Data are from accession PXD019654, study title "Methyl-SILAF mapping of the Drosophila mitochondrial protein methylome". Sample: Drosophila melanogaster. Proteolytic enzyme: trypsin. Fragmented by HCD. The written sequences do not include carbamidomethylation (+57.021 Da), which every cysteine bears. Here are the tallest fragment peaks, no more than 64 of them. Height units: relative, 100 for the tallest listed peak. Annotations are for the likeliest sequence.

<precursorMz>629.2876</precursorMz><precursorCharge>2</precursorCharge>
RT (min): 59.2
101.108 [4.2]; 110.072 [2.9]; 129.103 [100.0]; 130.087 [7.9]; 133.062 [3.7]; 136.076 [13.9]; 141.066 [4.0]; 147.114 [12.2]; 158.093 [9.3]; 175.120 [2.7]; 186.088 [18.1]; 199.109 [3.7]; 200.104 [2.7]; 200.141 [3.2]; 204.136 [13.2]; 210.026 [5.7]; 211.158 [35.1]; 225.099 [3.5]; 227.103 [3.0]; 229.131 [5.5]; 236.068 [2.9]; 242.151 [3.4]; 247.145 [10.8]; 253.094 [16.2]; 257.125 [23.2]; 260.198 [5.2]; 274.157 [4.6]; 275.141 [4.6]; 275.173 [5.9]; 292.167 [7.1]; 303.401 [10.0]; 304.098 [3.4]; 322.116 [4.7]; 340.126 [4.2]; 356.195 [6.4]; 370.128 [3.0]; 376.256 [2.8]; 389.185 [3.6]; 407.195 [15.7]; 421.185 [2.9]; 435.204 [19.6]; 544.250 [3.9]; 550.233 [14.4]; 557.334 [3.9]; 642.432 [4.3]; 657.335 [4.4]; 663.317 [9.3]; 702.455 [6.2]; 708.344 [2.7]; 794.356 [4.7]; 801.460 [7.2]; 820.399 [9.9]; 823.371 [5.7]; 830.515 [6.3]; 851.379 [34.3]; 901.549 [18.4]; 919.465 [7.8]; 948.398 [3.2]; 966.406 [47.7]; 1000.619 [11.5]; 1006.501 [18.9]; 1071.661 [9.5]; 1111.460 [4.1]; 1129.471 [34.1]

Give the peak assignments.
147.11 [y1 +K], 204.14 [y2 +G], 275.17 [y3 +A], 435.20 [y4 +C], 550.23 [y5 +D], 663.32 [y6 +I], 794.36 [y7 +M], 851.38 [y8 +G], 966.41 [y9 +N(+0.98)], 1129.47 [y10 +Y], 292.17 [b2 +KY], 407.20 [b3 +N(+0.98)], 708.34 [b6 +GMI], 823.37 [b7 +D], 1111.46 [b10 +CAG], 129.10 [y1-H2O], 130.09 [y1-NH3], 948.40 [y9-H2O], 274.16 [b2-H2O], 275.14 [b2-NH3], 389.19 [b3-H2O], 101.11 [a1], 304.10 [internal N(+0.98)GM], 136.08 [immonium Y]

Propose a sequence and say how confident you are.
1. KYN(+0.98)GMIDCAGK (prob. 0.99)

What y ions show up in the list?
y1, y2, y3, y4, y5, y6, y7, y8, y9 and y10.

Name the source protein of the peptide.
Congested-like trachea protein (colt, Q9VQG4), residues 154 to 164.